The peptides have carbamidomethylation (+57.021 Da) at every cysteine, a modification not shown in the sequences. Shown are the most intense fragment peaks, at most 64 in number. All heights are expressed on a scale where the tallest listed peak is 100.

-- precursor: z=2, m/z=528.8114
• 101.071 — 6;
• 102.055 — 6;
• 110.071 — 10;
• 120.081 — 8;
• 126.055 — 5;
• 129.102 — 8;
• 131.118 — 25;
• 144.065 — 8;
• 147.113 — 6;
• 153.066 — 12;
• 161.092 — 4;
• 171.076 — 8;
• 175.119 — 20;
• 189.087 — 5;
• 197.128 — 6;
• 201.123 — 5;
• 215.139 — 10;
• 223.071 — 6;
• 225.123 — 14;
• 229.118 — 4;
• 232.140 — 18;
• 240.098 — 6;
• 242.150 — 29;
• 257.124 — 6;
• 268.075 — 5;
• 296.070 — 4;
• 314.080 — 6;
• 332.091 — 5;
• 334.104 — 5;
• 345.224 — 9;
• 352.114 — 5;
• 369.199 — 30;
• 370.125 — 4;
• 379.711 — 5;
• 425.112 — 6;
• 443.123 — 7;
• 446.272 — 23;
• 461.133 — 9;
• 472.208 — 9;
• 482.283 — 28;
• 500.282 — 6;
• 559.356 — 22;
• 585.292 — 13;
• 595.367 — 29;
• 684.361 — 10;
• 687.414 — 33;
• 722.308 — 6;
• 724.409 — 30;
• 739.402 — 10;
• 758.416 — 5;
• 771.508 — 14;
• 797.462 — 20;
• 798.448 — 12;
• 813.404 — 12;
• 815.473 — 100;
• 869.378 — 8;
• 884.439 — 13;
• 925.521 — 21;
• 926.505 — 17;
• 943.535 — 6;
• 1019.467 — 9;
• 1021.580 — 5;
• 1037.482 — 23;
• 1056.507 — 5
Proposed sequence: LQQQLTAVR
Assignment confidence: 99%
Theoretical neutral mass: 1055.6087 Da; Mass error: -0.5 ppm; Intensity explained: 40%; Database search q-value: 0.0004; Residues the ladder does not order: A7-V8
Annotation: {"101.071": "imm. Q", "175.119": "y1", "225.123": "b2-NH3", "242.150": "b2", "345.224": "y3", "446.272": "y4", "559.356": "y5", "687.414": "y6", "797.462": "y7-H2O", "798.448": "y7-NH3", "815.473": "y7", "925.521": "y8-H2O", "926.505": "y8-NH3", "943.535": "y8"}

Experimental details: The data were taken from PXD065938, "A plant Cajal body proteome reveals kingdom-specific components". Taxon: Nicotiana benthamiana. Sample details: material: leaf nuclear fractions and isolated Cajal bodies; extract: fluorescence-activated sorted nuclei and particles, crosslink reversed; method: label-free, Orbitrap Exploris 480, top20 HCD; pooled peak list. Cleaved with trypsin. Fragment peaks have been charge-reduced to 1+ wherever their charge could be determined.